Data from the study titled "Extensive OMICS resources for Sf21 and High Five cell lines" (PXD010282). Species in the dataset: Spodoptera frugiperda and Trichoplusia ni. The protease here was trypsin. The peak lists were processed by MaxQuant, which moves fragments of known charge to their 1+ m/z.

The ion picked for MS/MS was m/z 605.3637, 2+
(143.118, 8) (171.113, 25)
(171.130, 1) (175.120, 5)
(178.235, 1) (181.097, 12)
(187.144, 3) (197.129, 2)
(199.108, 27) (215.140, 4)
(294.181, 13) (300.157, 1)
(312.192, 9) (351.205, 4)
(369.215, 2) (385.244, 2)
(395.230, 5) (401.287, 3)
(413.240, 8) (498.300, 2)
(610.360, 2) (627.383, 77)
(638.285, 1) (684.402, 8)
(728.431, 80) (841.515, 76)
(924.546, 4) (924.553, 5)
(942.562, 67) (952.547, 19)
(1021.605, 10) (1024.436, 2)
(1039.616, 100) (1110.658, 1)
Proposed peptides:
  VAPTITPELIR	near certain
PTMs: none
Molecular formula: C55H96N14O16
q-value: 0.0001
Species: Trichoplusia ni
Neutral mass: 1208.713 Da
Stretches of unproven order: P7-E8
Peaks accounted for: 175.120 is y1+ +R, 401.287 is y3+ +LI, 627.383 is y5+ +PE, 728.431 is y6+ +T, 841.515 is y7+ +I, 942.562 is y8+ +T, 1039.616 is y9+ +P, 1110.658 is y10+ +A, 171.113 is b2+ +VA, 369.215 is b4+ +PT, 610.360 is y5-NH3+, 924.553 is y8-H2O+, 1021.605 is y9-H2O+, 351.205 is b4-H2O+, 143.118 is a2+, 181.097 is PT-H2O internal, 187.144 is TI-CO internal, 197.129 is TI-H2O internal, 199.108 is PT internal, 215.140 is TI internal, 294.181 is PTI-H2O internal, 312.192 is PTI internal, 413.240 is PTIT internal